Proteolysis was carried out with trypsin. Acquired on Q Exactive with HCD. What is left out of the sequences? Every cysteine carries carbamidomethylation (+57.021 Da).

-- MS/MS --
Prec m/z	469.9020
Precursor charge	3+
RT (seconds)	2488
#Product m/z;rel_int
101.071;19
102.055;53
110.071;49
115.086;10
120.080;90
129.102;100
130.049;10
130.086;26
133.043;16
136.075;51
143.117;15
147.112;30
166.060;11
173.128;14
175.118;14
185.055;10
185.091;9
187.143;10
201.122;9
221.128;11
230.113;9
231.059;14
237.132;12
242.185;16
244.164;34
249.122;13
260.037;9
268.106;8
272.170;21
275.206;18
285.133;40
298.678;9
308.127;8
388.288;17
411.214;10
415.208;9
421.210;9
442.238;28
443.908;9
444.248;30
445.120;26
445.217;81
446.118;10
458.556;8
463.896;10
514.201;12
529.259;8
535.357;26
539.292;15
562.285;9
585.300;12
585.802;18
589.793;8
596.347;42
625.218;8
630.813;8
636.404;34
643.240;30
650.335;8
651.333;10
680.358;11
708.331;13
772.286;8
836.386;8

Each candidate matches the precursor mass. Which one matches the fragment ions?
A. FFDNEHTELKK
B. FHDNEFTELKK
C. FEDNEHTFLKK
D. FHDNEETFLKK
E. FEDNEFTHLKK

Option D, FHDNEETFLKK. Matched b and y ions stand at 4 for A, 8 for B, 7 for C, 11 for D and 4 for E.

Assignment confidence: 0.99
Annotation: immonium E 102.055, immonium H 110.071, immonium F 120.080, y1-H2O 129.102, y1-NH3 130.086, y1 147.112, y2 275.206, b2 285.133, y3 388.288, parent-H2O+++ 463.896, b4 514.201, y4 535.357, y9++ 562.285, y10++ 630.813, y5 636.404, b5 643.240, b6 772.286